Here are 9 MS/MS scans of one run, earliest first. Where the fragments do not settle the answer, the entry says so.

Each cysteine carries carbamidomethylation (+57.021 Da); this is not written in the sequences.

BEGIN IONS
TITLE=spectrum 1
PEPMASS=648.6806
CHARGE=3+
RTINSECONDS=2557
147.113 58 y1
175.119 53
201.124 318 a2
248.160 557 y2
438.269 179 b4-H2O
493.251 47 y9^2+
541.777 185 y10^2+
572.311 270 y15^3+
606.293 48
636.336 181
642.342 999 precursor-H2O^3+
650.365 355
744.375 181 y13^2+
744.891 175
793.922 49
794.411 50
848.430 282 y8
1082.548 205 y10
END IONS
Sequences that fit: {"EVKVYKNPHSGEVVETK at M+1": "90%"}
Calculated mass: 1942.0160 Da
Bonds covered: 7 of 16
Observed mass: 1943.020 Da (M+1 peak)

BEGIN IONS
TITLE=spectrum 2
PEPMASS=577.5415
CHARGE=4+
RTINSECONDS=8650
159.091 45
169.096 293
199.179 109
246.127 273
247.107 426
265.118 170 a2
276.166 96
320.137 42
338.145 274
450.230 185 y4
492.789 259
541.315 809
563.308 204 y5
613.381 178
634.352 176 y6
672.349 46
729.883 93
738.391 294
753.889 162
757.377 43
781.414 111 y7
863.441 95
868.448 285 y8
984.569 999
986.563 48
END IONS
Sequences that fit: {"EYTTQEHLVSLHSFALTSSR at M+1": "90%"}
Calculated mass: 2305.1339 Da
Bonds covered: 5 of 19
Observed mass: 2306.137 Da (M+1 peak)

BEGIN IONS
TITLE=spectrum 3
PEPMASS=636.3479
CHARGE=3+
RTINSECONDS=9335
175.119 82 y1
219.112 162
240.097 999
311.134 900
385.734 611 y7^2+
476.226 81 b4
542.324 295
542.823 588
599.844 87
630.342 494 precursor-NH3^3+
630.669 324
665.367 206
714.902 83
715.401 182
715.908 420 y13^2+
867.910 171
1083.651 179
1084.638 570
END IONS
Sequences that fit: {"RFGDFATIVEARPITGR at M+1": "60%"}
Observed mass: 1906.022 Da (M+1 peak)

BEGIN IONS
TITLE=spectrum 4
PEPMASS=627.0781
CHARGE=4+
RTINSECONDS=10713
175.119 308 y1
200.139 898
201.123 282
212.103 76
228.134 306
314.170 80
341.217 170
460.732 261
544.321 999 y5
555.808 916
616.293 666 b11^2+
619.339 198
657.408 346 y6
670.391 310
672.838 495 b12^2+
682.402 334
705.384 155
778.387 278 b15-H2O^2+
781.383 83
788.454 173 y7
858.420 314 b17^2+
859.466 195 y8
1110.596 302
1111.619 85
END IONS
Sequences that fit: {"REFRADEAGAQLAGTAAMIGALQR at M+2": "90%"}
Calculated mass: 2502.2761 Da
Bonds covered: 7 of 23
Observed mass: 2504.283 Da (M+2 peak)

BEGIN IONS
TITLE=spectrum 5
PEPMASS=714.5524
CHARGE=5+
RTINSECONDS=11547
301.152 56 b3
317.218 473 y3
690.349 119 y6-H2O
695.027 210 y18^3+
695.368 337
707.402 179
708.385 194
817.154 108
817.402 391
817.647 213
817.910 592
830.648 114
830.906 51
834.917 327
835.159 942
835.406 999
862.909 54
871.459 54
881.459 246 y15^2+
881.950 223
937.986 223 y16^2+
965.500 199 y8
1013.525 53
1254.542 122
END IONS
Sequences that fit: {"TQATDQAFYDRADAHIELANQQIEKFEDLGK at M+3": "60%"}
Observed mass: 3567.726 Da (M+3 peak)

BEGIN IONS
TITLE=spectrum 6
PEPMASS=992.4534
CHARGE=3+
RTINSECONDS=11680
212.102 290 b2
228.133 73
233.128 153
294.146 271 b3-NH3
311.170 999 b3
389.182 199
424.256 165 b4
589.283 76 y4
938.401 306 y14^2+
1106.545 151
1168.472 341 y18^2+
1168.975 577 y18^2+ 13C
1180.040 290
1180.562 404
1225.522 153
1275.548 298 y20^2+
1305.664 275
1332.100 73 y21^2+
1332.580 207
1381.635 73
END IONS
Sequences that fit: {"NPVITLSEEN[Deamidated]GQYFSYWMSHHYNR at M+2": "90%"}
Calculated mass: 2972.3188 Da
Bonds covered: 6 of 23
Observed mass: 2974.338 Da (M+2 peak)

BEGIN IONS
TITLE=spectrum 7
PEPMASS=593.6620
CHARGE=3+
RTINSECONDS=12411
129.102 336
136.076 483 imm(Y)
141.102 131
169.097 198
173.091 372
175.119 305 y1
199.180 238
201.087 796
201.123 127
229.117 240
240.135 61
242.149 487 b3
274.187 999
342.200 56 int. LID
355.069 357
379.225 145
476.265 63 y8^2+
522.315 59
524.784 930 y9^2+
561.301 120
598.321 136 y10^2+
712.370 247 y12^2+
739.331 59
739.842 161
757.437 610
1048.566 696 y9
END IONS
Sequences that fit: {"GALIDLFPMGSKLPYR at M+1": "60%", "GALIDLFPM[Oxidation]GSKLPFR at M+1": "30%"}
Observed mass: 1777.964 Da (M+1 peak)

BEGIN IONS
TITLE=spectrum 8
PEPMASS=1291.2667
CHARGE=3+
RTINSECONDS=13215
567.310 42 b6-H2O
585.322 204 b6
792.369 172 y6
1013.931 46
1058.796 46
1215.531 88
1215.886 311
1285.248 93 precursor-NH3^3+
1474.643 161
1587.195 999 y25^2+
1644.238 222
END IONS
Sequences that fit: {"LLTGAELPEHQAEVIEDQDWERSWMDNFQPMR at M+1": "40%", "LLTGAELPEHQAEVIEDQ[Deamidated]DWERSWMDNFQPMR": "10%"}
Observed mass: 3870.778 Da (M+1 peak)

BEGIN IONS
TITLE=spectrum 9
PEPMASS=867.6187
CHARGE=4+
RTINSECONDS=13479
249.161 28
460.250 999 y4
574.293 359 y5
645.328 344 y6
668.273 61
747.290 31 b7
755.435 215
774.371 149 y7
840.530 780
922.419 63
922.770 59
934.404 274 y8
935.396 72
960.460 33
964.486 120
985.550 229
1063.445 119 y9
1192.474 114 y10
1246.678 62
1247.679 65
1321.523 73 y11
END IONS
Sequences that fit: {"VDTCAAEFATDTAYLYSTYEEECEANPSTR at M+3": "90%"}
Calculated mass: 3463.4344 Da
Bonds covered: 9 of 29
Observed mass: 3466.446 Da (M+3 peak)

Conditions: The analysed material came from Pseudomonas putida KT2440. Sample conditions: strain: PaW85 (KT2440 isogenic); material: whole cells; genotype: rluA deletion; medium: M9 glucose + casamino acids; time: mid-log phase. Protein cleavage by trypsin. Instrument | LTQ Orbitrap XL.